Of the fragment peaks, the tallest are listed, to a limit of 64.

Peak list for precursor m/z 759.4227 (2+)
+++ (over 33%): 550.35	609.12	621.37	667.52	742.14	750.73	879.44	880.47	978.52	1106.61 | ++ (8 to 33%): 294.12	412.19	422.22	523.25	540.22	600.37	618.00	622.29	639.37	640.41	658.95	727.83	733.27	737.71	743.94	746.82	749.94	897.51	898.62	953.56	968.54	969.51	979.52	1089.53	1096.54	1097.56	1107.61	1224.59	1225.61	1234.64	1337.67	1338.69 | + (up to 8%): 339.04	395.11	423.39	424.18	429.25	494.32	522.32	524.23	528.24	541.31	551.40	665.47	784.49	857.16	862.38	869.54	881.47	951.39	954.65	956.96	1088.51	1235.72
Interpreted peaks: 294.12 (y2+ +LR[Label:13C(6)]); 422.22 (y3+ +Q); 550.35 (y4+ +Q); 621.37 (y5+ +A); 879.44 (y7+ +EE); 978.52 (y8+ +V); 1106.61 (y9+ +Q); 1234.64 (y10+ +Q); 618.00 (y10++); 667.52 (y11++ +V); 412.19 (b4+); 540.22 (b5+ +Q); 639.37 (b6+ +V); 897.51 (b8+ +EE); 968.54 (b9+ +A); 1096.54 (b10+ +Q); 1224.59 (b11+ +Q); 1337.67 (b12+ +L); 862.38 (y7-NH3+); 1088.51 (y9-H2O+); 1089.53 (y9-NH3+); 395.11 (b4-NH3+); 522.32 (b5-H2O+); 523.25 (b5-NH3+); 951.39 (b9-NH3+); 869.54 (a8+); 750.73 (prec-H2O++); 423.39 (y3+ isotope); 524.23 (b5-NH3+ isotope); 541.31 (b5+ isotope); 551.40 (y4+ isotope); 622.29 (y5+ isotope); 640.41 (b6+ isotope); 880.47 (y7+ isotope); 898.62 (b8+ isotope); 969.51 (b9+ isotope); 979.52 (y8+ isotope); 1097.56 (b10+ isotope); 1107.61 (y9+ isotope); 1225.61 (b11+ isotope); 1235.72 (y10+ isotope); 1338.69 (b12+ isotope)
Interpretation: LAVQQVEEAQQLR[Label:13C(6)]
Conf.: 0.99
Next best: n/a
Modifications: a heavy SILAC label on R13 | Formula: C58[13C]6H110N20O22 | Calculated mass: 1516.8305 Da | Mass error: +0.2 ppm | Matched intensity: 77% | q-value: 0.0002 | Protein match: Golgi integral membrane protein 4 (GOLIM4, O00461) | Protein positions: 416-428

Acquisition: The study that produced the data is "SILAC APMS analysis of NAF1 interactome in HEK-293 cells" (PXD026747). The material is from Homo sapiens. Sample conditions: strain: Flp-In T-REx 293; material: cells; time: 3 h induction. Cleaved with trypsin. Recorded on LTQ Orbitrap Elite. Fragments were measured at unit resolution, so match them within 0.5 m/z.